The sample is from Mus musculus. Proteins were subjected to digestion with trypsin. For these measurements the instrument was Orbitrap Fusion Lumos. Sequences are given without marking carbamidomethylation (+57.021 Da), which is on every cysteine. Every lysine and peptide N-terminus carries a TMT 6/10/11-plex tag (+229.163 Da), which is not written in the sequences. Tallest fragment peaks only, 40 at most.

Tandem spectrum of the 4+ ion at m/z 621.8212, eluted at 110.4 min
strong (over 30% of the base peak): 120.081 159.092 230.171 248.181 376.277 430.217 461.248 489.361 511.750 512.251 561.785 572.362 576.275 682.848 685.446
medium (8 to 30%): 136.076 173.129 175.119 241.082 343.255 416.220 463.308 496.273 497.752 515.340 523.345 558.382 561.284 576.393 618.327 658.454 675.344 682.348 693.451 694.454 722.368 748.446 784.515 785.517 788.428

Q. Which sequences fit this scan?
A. EHPEHYVLEWFLVDGTGAR
Posterior probability: 99%

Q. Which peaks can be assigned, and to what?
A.
* 175.12 = y1 +R
* 461.25 = y5
* 576.28 = y6 +D
* 675.34 = y7 +V
* 788.43 = y8 +L
* 496.27 = b2 +EH
* 722.37 = b4 +PE
* 430.22 = b5++ +H
* 511.75 = b6++ +Y
* 561.28 = b7++ +V
* 682.35 = b9++ +LE
* 120.08 = immonium F
* 136.08 = immonium Y
* 159.09 = immonium W
* 230.17 = intact tag
* 512.25 = b6++ isotope
* 682.85 = b9++ isotope

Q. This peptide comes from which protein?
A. Basal cell adhesion molecule (Bcam, Q9R069), residues 51 to 69.